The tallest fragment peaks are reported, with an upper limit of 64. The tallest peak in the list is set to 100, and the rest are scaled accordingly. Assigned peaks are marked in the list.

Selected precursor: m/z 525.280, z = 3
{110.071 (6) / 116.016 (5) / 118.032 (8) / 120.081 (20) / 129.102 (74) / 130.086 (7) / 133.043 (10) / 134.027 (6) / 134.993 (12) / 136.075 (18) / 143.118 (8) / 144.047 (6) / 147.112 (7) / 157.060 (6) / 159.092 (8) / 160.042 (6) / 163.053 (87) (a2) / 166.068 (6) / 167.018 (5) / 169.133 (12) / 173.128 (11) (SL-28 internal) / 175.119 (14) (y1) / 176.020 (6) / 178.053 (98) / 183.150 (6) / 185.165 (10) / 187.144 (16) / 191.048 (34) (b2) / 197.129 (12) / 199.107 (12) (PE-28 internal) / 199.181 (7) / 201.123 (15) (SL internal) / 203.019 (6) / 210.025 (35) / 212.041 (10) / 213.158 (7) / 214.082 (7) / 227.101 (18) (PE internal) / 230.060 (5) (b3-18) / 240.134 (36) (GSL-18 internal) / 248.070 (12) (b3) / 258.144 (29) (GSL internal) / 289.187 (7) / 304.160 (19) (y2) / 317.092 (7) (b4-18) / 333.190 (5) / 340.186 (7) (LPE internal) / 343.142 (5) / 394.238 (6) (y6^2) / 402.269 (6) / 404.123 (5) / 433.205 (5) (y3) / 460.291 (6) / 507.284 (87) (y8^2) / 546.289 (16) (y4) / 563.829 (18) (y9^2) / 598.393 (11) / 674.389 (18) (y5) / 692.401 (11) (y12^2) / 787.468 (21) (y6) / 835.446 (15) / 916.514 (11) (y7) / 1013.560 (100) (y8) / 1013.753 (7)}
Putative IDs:
  SCGSLLPELKLEER, probability 99%
Elemental formula: C67H116N18O23S | Calculated monoisotopic mass: 1572.8181 Da | Matched intensity: 53% | Cleavages seen: 11 of 13 | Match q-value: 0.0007

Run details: Species listed for the study: Homo sapiens and Mus musculus. Proteins were proteolysed with trypsin. Note that the instrument was Q Exactive.